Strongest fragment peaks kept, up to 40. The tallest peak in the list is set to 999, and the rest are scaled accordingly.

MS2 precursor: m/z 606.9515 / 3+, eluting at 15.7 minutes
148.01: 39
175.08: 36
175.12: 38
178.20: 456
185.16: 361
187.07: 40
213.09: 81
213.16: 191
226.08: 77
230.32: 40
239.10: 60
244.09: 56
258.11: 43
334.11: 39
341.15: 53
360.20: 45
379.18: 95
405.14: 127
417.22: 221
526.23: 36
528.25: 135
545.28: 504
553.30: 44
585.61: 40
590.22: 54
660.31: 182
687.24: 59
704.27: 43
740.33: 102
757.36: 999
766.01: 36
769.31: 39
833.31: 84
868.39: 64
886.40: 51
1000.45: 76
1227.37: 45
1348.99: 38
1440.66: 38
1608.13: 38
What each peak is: y1 +R 175.12; y3 +GQ 360.20; y4 +G 417.22; y5 +Q 545.28; y6 +D 660.31; y7 +P 757.36; y7^2 379.18; y8 +E 886.40; y9 +N 1000.45; y5-17 528.25; y7-17 740.33; y8-18 868.39; p-64^3 585.61; internal-GE 187.07; internal-PD 213.09; internal-NE-18 226.08; internal-NE 244.09; internal-GEM(+15.99) 334.11; internal-NEP 341.15
Shortlist:
1. (+229.16)-AGEM(+15.99)GQNEPDQGGQR - strong, 90%
Molecular formula: C68[13C]4H116N23[15N]O29S
Error: +8.9 ppm
Backbone bonds with an ion: 8 of 14
Protein match: 3-hydroxyacyl-CoA dehydrogenase type-2 (Hsd17b10, O08756)
Organism: Mus musculus

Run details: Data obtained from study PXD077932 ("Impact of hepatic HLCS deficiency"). Source organism: Mus musculus. Recorded for this sample: run type: fraction series; material: liver; genotype: Hlcs floxed; time: 24 h fasted; tmt mix: eGFP-injected control and iCre-injected Hlcs liver knockout; fraction: 3. Peptides were produced with trypsin as the protease. Setup: Orbitrap Fusion Lumos, HCD.